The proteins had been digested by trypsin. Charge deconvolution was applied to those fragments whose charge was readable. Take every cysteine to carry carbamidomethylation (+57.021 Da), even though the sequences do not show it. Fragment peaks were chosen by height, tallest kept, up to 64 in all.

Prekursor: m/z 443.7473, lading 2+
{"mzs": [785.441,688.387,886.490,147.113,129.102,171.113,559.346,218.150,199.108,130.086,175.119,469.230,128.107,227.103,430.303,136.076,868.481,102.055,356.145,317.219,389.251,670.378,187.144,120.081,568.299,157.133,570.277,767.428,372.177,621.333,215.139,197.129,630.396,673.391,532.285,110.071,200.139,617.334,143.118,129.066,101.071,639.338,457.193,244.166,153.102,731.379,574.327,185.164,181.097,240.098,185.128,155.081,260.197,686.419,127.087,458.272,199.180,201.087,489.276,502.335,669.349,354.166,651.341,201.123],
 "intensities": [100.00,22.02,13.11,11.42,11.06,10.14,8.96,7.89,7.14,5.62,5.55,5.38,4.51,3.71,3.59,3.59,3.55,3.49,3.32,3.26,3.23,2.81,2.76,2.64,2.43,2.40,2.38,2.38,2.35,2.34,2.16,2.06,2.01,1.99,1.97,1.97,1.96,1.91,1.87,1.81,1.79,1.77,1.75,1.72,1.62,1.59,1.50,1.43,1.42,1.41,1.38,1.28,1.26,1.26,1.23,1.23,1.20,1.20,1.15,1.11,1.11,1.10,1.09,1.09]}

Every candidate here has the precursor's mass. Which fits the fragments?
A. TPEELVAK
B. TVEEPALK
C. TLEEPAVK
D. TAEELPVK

A, which is TPEELVAK.

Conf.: confident
Fragment ions:
102.055  imm E
129.102  y1-H2O
130.086  y1-NH3
147.113  y1
171.113  a2
181.097  b2-H2O
199.108  b2
200.139  y2-H2O
201.123  y2-NH3
218.150  y2
227.103  int PE
317.219  y3
354.166  int EEL-H2O
356.145  int PEE
372.177  int EEL
430.303  y4
457.193  b4
469.230  int PEEL
559.346  y5
568.299  int PEELV
570.277  b5
639.338  int PEELVA
651.341  b6-H2O
669.349  b6
670.378  y6-H2O
688.387  y6
767.428  y7-H2O
785.441  y7
886.490  parent